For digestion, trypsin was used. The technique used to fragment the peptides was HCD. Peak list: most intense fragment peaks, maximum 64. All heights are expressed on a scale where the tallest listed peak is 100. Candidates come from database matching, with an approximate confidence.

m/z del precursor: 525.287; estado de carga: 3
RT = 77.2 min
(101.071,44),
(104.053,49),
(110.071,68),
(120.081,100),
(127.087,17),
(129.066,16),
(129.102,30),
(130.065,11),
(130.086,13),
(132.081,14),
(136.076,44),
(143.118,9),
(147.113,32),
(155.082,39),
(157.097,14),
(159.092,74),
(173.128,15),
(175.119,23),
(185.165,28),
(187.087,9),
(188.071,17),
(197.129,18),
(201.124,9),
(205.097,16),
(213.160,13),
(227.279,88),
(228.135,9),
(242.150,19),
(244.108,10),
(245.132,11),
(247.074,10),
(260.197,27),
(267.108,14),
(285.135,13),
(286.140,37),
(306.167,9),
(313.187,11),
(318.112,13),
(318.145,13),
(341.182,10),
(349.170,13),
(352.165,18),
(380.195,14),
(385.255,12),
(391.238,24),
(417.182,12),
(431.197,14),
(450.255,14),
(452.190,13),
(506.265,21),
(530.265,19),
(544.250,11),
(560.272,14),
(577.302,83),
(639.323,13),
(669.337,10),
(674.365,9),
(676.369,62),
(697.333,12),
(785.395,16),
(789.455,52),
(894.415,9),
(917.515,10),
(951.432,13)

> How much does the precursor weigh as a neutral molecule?
It is 1572.839 Da, since (m/z − 1.00728) × 3 gives that value.

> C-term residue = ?
The residue is lysine (K).

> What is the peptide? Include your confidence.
{"VGWGGSLQLVADMIK": 0.99}

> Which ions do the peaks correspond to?
* 577.302 = y5
* 159.092 = immonium W
* 676.369 = y6
* 789.455 = y7
* 104.053 = immonium M
* 101.071 = immonium Q
* 286.140 = internal VAD
* 147.113 = y1
* 129.102 = a2
* 260.197 = y2
* 391.238 = y3
* 506.265 = y4
* 785.395 = b8
* 431.197 = internal ADMI
* 450.255 = y8-18^2
* 157.097 = b2
* 560.272 = y5-17
* 130.086 = y1-17
* 318.112 = internal ADM
* 639.323 = b7-18
* 417.182 = internal VADM
* 544.250 = b6
* 917.515 = y8